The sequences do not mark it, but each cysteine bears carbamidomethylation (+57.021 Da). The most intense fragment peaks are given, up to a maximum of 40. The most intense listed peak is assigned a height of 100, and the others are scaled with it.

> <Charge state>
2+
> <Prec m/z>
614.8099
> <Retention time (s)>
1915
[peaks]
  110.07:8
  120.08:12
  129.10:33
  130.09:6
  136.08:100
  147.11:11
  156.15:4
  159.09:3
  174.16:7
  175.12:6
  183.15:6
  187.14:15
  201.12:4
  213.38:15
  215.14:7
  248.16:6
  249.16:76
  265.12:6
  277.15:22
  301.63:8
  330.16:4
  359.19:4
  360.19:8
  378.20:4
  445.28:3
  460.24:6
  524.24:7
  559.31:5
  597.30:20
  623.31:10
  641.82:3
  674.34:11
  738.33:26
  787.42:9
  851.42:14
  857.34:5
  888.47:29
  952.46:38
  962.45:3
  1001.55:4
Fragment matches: 147.11: y1 +K, 248.16: y2 +T, 524.24: y4 +M(ox)E, 623.31: y5 +V, 738.33: y6 +D, 851.42: y7 +I, 952.46: y8 +T, 277.15: b2 +YL, 378.20: b3 +T, 129.10: y1-H2O, 130.09: y1-NH3, 359.19: y3-H2O, 460.24: y4-CH4SO, 559.31: y5-CH4SO, 674.34: y6-CH4SO, 787.42: y7-CH4SO, 888.47: y8-CH4SO, 1001.55: y9-CH4SO, 360.19: b3-H2O, 249.16: a2, 187.14: int. LT-CO, 215.14: int. LT, 330.16: int. TID, 136.08: immonium Y
Rank 1: YLTIDVM(ox)ETK
Estimated probability: 99%
PTMs: oxidation on M7
Molecular formula: C54H89N11O19S
Theoretical neutral mass: 1227.6057 Da
Error: -0.4 ppm
Share of listed intensity explained: 80%
Bonds covered: 7 of 9
Observed mass: 1227.605 Da

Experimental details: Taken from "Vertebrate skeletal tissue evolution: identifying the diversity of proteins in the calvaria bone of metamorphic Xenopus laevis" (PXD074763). Material from Xenopus laevis was analysed. Conditions of this sample: material: calvaria bone (frontoparietal); time: stage NF60 (metamorphic tadpole). The protease used was trypsin. Mass spectrometer Q Exactive HF-X, fragmentation HCD.